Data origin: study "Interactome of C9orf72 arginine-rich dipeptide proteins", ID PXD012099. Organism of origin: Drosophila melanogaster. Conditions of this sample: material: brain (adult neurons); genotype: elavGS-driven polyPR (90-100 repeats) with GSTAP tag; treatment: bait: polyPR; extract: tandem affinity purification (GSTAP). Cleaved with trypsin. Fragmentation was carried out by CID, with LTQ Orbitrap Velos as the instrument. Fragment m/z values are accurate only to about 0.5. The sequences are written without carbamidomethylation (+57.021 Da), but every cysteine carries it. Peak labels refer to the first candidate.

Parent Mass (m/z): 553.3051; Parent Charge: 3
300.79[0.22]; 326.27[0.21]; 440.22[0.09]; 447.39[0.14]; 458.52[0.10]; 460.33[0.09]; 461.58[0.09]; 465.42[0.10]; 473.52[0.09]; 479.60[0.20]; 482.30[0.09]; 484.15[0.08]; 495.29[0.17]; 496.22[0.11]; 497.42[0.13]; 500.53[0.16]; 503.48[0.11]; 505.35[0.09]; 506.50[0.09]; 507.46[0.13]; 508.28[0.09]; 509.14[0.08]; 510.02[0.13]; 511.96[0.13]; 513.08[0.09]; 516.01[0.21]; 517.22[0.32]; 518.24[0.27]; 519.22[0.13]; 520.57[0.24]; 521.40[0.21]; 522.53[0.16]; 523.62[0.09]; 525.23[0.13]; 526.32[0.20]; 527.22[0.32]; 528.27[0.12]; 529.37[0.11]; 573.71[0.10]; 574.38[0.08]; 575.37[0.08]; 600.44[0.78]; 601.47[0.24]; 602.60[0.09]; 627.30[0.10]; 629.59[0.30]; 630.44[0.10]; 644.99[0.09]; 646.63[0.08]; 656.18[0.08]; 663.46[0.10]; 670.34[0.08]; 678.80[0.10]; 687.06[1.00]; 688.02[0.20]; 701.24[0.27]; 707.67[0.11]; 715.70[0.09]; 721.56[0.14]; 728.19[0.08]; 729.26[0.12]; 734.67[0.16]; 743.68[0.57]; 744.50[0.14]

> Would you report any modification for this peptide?
No reportable modification.

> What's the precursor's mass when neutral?
Mass (neutral) 1656.893 Da, computed as (m/z − 1.00728) × 3.

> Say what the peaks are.
mz,ion
600.44,y6
465.42,y9^2 +DLT
743.68,y14^2
729.26,b7
527.22,b5-H2O
528.27,b5-H2O+i
601.47,y6+i

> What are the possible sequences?
  TAEDKLADLTPGVLSK - 0.99

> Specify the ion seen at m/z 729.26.
m/z 729.26 is assigned as b7, that is, the first 7 residues (TAEDKLA), charge 1+.

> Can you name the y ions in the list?
y6, y9 and y14.